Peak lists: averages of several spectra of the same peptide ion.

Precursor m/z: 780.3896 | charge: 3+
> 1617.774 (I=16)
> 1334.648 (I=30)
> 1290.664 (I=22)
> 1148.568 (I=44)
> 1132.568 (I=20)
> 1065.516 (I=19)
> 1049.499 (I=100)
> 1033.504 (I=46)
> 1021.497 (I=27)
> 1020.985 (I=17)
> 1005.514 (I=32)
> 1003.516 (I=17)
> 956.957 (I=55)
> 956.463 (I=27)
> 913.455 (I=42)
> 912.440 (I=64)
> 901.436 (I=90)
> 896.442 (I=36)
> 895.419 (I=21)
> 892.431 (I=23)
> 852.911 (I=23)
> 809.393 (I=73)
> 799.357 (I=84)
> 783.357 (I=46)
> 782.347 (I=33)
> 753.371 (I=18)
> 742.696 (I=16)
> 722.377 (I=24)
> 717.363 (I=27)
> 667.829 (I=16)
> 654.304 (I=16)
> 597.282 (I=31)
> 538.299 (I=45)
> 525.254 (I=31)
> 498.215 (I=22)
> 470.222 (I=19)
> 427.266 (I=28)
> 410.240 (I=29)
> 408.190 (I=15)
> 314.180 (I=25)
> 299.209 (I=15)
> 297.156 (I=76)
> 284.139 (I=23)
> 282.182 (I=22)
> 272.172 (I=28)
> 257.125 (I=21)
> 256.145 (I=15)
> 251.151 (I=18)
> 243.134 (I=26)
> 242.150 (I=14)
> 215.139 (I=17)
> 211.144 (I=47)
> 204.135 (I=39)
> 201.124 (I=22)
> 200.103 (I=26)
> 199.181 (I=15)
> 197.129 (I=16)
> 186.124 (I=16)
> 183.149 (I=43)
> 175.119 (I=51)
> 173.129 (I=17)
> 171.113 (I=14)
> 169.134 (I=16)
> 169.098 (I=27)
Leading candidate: LPAQQPSPWWVHLW(+15.99)VC(+57.02)YR (0.80); LPAQQPSPWWVH(+15.99)LWVC(+57.02)YR (0.15)
Taxon: Escherichia coli
What each peak is under the best match: 1049.499 = y7 | 901.436 = y13++ | 799.357 = y5 | 297.156 = internal PAQ | 809.393 = y11++ | 912.440 = y6 | 956.957 = y14-NH3++ | 175.119 = y1 | 211.144 = b2 | 538.299 = b5 | 1148.568 = y8 | 183.149 = a2 | 913.455 = y6 isotope | 1005.514 = b9 | 525.254 = y7++ | 597.282 = y4 | 1334.648 = y9 | 410.240 = b4 | 956.463 = y14-H2O++ | 1021.497 = y15-NH3++ isotope | 169.098 = internal PA | 200.103 = internal AQ | 722.377 = b7 | 284.139 = internal PW | 892.431 = y13-H2O++ | 852.911 = y12++ | 498.215 = y3 | 282.182 = b3 | 1290.664 = b11 | 257.125 = internal QQ | 895.419 = y6-NH3 | 470.222 = internal PWW | 753.371 = internal PSPWWV | 251.151 = internal HL | 1020.985 = y15-NH3++ | 654.304 = internal PSPWW | 667.829 = y9++ | 1617.774 = y11 | 742.696 = y17+++ | 256.145 = internal PW-CO

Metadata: The sample under study is from Escherichia coli. The method of fragmentation was HCD.